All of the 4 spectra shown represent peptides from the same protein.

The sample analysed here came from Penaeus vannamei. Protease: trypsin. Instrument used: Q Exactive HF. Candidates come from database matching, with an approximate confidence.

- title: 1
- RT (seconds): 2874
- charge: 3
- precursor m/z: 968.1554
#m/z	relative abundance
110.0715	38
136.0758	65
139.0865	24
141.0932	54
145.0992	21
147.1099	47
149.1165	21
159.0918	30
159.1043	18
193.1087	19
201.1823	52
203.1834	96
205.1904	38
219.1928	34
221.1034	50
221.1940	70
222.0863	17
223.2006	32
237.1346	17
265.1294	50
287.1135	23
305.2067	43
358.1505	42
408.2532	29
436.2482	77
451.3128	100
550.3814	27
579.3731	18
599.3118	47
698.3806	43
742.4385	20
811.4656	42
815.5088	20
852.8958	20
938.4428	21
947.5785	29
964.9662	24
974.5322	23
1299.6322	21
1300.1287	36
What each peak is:
* 451.3128 = y1 +K(itraq8)
* 579.3731 = y2 +Q
* 742.4385 = y3 +Y
* 964.9662 = y13++
* 436.2482 = b1 +(itraq8)-M
* 599.3118 = b2 +Y
* 698.3806 = b3 +V
* 811.4656 = b4 +L
* 974.5322 = b5 +Y
* 938.4428 = b13++
* 408.2532 = a1
* 136.0758 = immonium Y
* 159.0918 = immonium W
Call: (itraq8)-MYVLYPSSEDRDDWVYQK(itraq8)
Chance of being right: 0.99
Alternative assignments: none

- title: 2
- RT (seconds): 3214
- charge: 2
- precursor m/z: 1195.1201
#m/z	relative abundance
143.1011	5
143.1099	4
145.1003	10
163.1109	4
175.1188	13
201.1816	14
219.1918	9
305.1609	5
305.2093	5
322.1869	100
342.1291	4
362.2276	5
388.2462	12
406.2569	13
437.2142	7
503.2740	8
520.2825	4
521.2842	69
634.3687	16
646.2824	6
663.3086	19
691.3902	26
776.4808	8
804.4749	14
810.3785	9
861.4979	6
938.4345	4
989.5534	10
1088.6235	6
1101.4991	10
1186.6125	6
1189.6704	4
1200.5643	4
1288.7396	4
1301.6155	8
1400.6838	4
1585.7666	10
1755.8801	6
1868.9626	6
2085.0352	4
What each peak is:
* 175.1188 = y1 +R
* 322.1869 = y2 +F
* 437.2142 = y3 +D
* 663.3086 = y5 +PE
* 810.3785 = y6 +F
* 938.4345 = y7 +Q
* 1101.4991 = y8 +Y
* 1200.5643 = y9 +V
* 1301.6155 = y10 +T
* 1400.6838 = y11 +V
* 1585.7666 = y13 +GQ
* 1755.8801 = y15 +GI
* 1868.9626 = y16 +L
* 406.2569 = b1 +(itraq8)-T
* 521.2842 = b2 +D
* 634.3687 = b3 +L
* 691.3902 = b4 +G
* 804.4749 = b5 +I
* 861.4979 = b6 +G
* 989.5534 = b7 +Q
* 1088.6235 = b8 +V
* 1189.6704 = b9 +T
* 1288.7396 = b10 +V
* 305.1609 = y2-NH3
* 646.2824 = y5-NH3
* 503.2740 = b2-H2O
* 776.4808 = a5
* 1186.6125 = precursor-NH3++
* 342.1291 = internal PED
Call: (itraq8)-TDLGIGQVTVYQFPEDFR
Chance of being right: 0.99
Alternative assignments: none

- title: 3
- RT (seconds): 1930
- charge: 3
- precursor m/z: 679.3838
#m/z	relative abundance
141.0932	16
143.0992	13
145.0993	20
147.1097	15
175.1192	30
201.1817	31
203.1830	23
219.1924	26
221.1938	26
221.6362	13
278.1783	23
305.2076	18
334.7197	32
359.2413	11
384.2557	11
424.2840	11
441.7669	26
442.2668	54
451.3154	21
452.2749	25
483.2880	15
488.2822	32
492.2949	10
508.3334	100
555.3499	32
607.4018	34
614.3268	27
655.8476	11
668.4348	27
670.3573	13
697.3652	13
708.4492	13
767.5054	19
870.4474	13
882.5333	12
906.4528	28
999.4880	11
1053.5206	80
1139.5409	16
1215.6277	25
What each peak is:
* 451.3154 = y1 +K(itraq8)
* 508.3334 = y2 +G
* 607.4018 = y3 +V
* 708.4492 = y4 +T
* 442.2668 = b1 +(itraq8)-H
* 221.6362 = b1++
* 555.3499 = b2 +I
* 278.1783 = b2++
* 668.4348 = b3 +L
* 334.7197 = b3++
* 767.5054 = b4 +V
* 384.2557 = b4++
* 882.5333 = b5 +D
* 441.7669 = b5++
* 492.2949 = b6++ +T
* 614.3268 = b8++ +ED
* 483.2880 = b6-H2O++
* 655.8476 = b9-H2O++
* 305.2076 = tag ion
Call: (itraq8)-HILVDTEDTTVGK(itraq8)
Chance of being right: 0.99
Alternative assignments: none

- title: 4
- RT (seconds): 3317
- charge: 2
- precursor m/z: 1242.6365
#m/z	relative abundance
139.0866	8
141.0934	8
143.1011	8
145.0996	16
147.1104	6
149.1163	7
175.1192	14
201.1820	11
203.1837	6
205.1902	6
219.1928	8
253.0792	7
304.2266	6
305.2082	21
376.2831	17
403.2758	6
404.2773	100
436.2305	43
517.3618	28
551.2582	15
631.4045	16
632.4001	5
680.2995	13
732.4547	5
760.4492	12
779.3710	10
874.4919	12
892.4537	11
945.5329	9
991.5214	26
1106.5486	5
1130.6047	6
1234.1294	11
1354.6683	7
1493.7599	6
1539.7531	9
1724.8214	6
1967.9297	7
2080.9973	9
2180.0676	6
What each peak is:
* 175.1192 = y1 +R
* 436.2305 = y3 +FN
* 551.2582 = y4 +D
* 680.2995 = y5 +E
* 779.3710 = y6 +V
* 892.4537 = y7 +L
* 991.5214 = y8 +V
* 1106.5486 = y9 +D
* 1354.6683 = y11 +TF
* 1539.7531 = y13 +GQ
* 1724.8214 = y15 +NA
* 1967.9297 = y17 +NE
* 2080.9973 = y18 +I
* 404.2773 = b1 +(itraq8)-V
* 517.3618 = b2 +I
* 631.4045 = b3 +N
* 760.4492 = b4 +E
* 874.4919 = b5 +N
* 945.5329 = b6 +A
* 1130.6047 = b8 +GQ
* 1493.7599 = b11 +TFD
* 376.2831 = a1
* 732.4547 = a4
* 1234.1294 = precursor-NH3++
Call: (itraq8)-VINENAGQTFDVLVEDFNR
Chance of being right: 0.99
Alternative assignments: none

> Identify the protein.
VCBS repeat-containing protein (C7M84_000902, A0A423TV81).

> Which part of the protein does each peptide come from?
VINENAGQTFDVLVEDFNR (227-245), TDLGIGQVTVYQFPEDFR (258-275), MYVLYPSSEDRDDWVYQK (338-355), HILVDTEDTTVGK (356-368).

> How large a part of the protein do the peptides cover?
Out of 399 residues, 68; that is 17%.